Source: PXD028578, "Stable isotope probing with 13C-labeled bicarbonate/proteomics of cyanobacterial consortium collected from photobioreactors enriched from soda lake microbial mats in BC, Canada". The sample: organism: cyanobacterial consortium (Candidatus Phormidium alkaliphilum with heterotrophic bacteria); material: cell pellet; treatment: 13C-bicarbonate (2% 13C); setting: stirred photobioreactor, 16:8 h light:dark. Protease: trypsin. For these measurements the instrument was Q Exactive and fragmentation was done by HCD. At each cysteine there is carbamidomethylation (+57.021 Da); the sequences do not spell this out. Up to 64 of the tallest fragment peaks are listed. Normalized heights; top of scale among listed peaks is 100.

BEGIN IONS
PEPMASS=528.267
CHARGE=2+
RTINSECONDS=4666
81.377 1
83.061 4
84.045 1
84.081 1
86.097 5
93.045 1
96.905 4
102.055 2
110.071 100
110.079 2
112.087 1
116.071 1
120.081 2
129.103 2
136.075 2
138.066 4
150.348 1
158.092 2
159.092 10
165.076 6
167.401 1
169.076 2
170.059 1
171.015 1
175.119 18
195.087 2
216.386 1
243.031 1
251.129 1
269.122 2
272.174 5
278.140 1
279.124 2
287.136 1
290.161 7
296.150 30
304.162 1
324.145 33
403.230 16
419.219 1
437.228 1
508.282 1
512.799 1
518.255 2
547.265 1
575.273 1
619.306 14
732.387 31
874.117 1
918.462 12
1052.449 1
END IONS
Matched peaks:
| m/z | ion |
|---|---|
| 175.119 | y1 +R |
| 304.162 | y2 +E |
| 403.230 | y3 +V |
| 518.255 | y4 +D |
| 619.306 | y5 +T |
| 732.387 | y6 +I |
| 918.462 | y7 +W |
| 324.145 | b2 +HW |
| 437.228 | b3 +I |
| 158.092 | y1-NH3 |
| 287.136 | y2-NH3 |
| 419.219 | b3-H2O |
| 296.150 | a2 |
| 84.045 | immonium E-H2O |
| 86.097 | immonium L/I |
| 102.055 | immonium E |
| 110.071 | immonium H |
| 112.087 | immonium R-NH3 |
| 159.092 | immonium W |
Candidate sequences: {"HWITDVER": 0.99}
Explained intensity: 81% | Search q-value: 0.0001 | Neutral mass: 1054.519 Da | Order taken from the database: none